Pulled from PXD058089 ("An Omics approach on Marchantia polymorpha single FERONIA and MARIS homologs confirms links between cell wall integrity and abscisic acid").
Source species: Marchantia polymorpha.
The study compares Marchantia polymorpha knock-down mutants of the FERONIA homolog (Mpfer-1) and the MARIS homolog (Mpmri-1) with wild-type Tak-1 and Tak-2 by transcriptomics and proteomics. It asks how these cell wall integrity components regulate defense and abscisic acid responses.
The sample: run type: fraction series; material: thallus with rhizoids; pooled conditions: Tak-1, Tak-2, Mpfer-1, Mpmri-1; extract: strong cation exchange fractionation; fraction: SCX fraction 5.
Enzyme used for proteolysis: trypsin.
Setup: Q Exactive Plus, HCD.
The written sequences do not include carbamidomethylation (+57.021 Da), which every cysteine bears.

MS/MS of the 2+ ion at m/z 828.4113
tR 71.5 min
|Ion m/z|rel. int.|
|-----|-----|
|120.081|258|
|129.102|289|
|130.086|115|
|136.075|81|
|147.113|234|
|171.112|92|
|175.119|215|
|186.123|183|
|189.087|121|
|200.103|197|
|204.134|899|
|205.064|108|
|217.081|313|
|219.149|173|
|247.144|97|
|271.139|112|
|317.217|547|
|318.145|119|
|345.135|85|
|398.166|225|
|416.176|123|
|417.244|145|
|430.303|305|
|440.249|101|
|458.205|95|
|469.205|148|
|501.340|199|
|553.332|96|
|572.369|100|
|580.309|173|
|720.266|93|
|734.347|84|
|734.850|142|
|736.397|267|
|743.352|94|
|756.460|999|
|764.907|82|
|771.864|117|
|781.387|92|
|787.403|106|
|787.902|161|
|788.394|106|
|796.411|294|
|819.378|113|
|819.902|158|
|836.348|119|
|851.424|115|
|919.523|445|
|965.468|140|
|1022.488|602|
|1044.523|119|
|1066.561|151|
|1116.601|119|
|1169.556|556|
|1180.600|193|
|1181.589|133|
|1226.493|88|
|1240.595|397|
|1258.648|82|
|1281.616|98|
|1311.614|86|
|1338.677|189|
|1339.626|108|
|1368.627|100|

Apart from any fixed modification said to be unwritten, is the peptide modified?
Yes, it has oxidation on M3 and oxidation on M7.

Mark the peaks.
  147.11 y1
  204.13 y2
  317.22 y3
  430.30 y4
  501.34 y5
  572.37 y6
  756.46 y8
  919.52 y9
  1066.56 y10
  1180.60 y11
  1338.68 y13
  743.35 y14++
  771.86 y15++
  171.11 b2
  318.15 b3
  129.10 y1-H2O
  130.09 y1-NH3
  186.12 y2-H2O
  1116.60 y11-CH4SO
  734.35 y14-H2O++
  734.85 y14-NH3++
  458.21 b5-H2O
  720.27 b7-NH3
  796.41 parent-CH4SO++
  819.90 parent-NH3++
  205.06 internal-GM[+15.9949]
  440.25 internal-PSAAL
  553.33 internal-PSAALL
  136.08 imm Y

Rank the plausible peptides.
LGM[+15.9949]GTNM[+15.9949]YPSAALLGK 99%

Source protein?
Plasma membrane ATPase (Mp_3g12410, A0AAF6B028), residues 525 to 540; the same sequence is also encoded elsewhere (other genes: 5).

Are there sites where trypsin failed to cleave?
Missed cleavages: none.